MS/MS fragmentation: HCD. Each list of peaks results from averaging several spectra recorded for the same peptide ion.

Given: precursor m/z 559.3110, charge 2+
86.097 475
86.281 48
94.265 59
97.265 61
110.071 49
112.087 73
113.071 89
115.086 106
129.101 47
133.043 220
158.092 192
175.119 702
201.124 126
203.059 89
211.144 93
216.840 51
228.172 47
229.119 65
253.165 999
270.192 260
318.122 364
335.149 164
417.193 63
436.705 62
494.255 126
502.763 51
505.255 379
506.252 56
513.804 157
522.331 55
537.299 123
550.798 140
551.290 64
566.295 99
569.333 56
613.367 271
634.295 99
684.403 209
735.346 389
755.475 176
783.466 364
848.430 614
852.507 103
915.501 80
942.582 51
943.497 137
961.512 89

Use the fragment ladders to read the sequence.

The neutral mass is 1116.607 Da for the 2+ precursor at m/z 559.3110.

y series, read from the C-terminus, starting from water plus a proton (19.018):
y1 175.119: +156.101 = R
y(n) 335.149: +160.030 = a gap that may be C + G (this step gives no order)
y(n) 505.255: +170.106 = a gap that may be A + V, or G + L/I (this step gives no order)
y(n) 634.295: +129.040 = E
y(n) 735.346: +101.051 = T
y(n) 848.430: +113.084 = L/I
y(n) 961.512: +113.082 = L/I
MH+ - last y ion: 156.10 = R

With a proton (1.007) as the starting point, the b ladder from the N-terminus reads:
b2 270.192: +269.185 = a gap that may be L/I + R (this step gives no order)
b(n) 613.367: +343.175 = residues left unassigned
b(n) 783.466: +170.099 = a gap that may be A + V, or G + L/I (this step gives no order)
b(n) 943.497: +160.031 = a gap that may be C + G (this step gives no order)
Beyond the last b ion, up to the whole peptide (MH+, less water): 156.11 = R

From these steps alone: RLLTE[170.099][160.031]R. Leu and Ile weigh the same, so both are written L.

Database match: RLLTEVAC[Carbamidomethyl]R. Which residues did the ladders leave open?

170.099: VA, 170.106 by calculation
160.031: C[Carbamidomethyl], 160.031 by calculation
The whole peptide comes to 1116.607 Da, against 1116.607 measured.

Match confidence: very likely, 95%
Peak annotations: 86.10 is immonium L/I, 112.09 is immonium R-NH3, 133.04 is immonium C(cam), 158.09 is y1-NH3, 175.12 is y1, 201.12 is internal-EV-CO, 229.12 is internal-EV, 253.17 is b2-NH3, 270.19 is b2, 318.12 is y2-NH3, 335.15 is y2, 505.26 is y4, 506.25 is y4 isotope, 550.80 is precursor-NH3++, 551.29 is precursor-NH3++ isotope, 613.37 is b5, 634.30 is y5, 735.35 is y6, 755.48 is a7, 783.47 is b7, 848.43 is y7, 915.50 is a8, 943.50 is b8, 961.51 is y8